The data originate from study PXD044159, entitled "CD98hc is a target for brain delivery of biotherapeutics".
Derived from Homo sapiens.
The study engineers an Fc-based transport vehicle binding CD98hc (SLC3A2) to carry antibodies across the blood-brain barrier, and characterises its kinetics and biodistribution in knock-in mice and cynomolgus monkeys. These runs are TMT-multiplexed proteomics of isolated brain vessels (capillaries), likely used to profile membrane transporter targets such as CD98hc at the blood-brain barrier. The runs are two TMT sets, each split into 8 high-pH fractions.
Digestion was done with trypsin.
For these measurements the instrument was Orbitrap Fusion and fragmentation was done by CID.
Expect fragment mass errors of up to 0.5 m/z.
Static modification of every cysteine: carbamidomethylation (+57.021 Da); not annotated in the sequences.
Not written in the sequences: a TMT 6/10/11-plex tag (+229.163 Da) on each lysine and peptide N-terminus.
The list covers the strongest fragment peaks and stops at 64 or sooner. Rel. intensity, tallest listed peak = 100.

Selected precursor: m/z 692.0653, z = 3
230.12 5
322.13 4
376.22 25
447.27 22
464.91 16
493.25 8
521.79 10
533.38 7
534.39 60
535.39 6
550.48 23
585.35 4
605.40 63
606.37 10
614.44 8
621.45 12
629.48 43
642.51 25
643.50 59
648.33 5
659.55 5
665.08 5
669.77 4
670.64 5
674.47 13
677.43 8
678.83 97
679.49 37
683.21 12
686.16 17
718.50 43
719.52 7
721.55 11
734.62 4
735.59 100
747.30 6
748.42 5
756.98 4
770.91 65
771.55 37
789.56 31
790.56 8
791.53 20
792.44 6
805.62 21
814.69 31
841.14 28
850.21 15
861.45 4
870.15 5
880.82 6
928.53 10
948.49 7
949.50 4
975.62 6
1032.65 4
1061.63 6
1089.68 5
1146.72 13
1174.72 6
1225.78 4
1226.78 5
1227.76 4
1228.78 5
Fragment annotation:
376.22	y1
447.27	y2
464.91	b6++
521.79	b8++
534.39	y3
535.39	y3 13C
550.48	b9++
605.40	y4
606.37	y4 13C
642.51	y11++
643.50	b10++
678.83	b11++
686.16	precursor-H2O+++
718.50	y5
719.52	y5 13C
735.59	b12++
770.91	b13++
789.56	y6
790.56	y6 13C
791.53	b5
792.44	b5 13C
805.62	b14-H2O++
814.69	b14++
841.14	b15-H2O++
850.21	b15++
928.53	b6
975.62	y7
1032.65	y8
1089.68	y9
1146.72	y10
ID: SVVYIHGGGWALASAK - 0.99
Modified residues: only the fixed ones; Formula: C91[13C]8H154N22[15N]2O24; Calculated mass: 2073.1777 Da; Share of listed intensity explained: 73%; Backbone bonds with an ion: 11 of 15; Taxon: Homo sapiens; Precursor neutral mass: 2073.174 Da; Residues the ladder does not order: S1-I5